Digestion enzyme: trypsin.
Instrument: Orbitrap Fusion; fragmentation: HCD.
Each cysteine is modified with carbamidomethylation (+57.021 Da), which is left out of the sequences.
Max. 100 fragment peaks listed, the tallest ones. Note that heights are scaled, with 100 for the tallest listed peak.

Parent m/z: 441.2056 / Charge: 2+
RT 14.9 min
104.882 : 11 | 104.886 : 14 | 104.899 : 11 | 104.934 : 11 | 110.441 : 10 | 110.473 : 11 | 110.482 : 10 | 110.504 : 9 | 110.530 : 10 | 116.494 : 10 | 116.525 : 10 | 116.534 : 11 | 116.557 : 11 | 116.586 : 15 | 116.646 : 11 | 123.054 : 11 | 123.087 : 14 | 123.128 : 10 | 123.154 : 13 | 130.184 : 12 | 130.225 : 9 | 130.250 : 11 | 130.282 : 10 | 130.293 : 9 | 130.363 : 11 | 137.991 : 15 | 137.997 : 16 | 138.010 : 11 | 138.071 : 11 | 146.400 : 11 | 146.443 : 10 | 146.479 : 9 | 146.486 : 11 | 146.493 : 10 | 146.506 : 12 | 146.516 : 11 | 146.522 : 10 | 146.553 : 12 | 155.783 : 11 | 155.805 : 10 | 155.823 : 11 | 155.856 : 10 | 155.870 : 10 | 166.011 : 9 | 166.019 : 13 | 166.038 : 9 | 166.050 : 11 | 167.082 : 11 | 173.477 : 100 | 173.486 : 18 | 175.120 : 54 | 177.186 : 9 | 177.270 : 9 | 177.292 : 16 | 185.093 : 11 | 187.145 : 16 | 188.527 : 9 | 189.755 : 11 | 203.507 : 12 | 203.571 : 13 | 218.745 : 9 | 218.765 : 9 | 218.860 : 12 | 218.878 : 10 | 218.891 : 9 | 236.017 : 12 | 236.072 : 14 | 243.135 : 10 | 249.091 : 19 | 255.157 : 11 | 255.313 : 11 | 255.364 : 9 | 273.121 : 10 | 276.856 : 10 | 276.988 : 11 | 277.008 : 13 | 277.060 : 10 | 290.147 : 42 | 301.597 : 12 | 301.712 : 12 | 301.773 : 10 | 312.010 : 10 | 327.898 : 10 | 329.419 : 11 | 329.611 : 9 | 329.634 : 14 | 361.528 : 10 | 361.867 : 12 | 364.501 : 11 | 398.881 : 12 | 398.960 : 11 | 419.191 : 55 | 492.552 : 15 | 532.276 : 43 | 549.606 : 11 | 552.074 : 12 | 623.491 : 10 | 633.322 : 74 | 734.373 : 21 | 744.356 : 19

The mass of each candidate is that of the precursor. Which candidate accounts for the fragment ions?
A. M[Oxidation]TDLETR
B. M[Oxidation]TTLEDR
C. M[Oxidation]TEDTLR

Candidate B. Matched b and y ions per candidate: 4 for A, 7 for B and 4 for C.

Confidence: 0.99
Peak annotations: y1 +R at 175.120, y2 +D at 290.147, y3 +E at 419.191, y4 +L at 532.276, y5 +T at 633.322, y6 +T at 734.373, b2 +M[Oxidation]T at 249.091, y2-NH3 at 273.121, b2-CH4SO at 185.093